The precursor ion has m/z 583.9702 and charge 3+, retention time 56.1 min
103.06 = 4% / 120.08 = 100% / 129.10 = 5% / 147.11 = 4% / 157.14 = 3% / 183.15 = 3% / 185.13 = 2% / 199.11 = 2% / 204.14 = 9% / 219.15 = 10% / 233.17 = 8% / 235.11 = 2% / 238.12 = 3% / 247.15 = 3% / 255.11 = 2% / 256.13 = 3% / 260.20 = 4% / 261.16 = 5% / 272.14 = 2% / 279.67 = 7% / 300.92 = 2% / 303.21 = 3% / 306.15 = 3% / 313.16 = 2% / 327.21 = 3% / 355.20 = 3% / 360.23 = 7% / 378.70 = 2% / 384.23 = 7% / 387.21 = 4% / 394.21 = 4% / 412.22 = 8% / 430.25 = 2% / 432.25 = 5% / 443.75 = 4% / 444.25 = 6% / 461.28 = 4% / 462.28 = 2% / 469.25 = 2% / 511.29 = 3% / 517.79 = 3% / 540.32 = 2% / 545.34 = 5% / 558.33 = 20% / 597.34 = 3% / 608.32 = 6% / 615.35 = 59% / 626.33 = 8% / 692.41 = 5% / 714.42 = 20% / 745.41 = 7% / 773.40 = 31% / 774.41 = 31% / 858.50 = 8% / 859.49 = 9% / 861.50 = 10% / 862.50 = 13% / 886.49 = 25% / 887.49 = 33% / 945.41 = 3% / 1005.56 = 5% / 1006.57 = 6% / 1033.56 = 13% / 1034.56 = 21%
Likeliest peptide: ALN[Deamidated]HDYTELFIGDIK, favoured
Assignments:
120.08,Imm-F
129.10,y(1)-18
147.11,y(1)
157.14,a(2)
185.13,b(2)
260.20,y(2)
432.25,y(4)
545.34,y(5)
692.41,y(6)
945.41,b(8)

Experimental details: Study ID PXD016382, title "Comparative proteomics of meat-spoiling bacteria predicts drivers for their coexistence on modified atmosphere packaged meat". Sample conditions: material: bacterial cells; medium: meat simulation medium; time: exponential growth phase. Proteins were proteolysed with trypsin. Acquired on Q Exactive HF-X with HCD.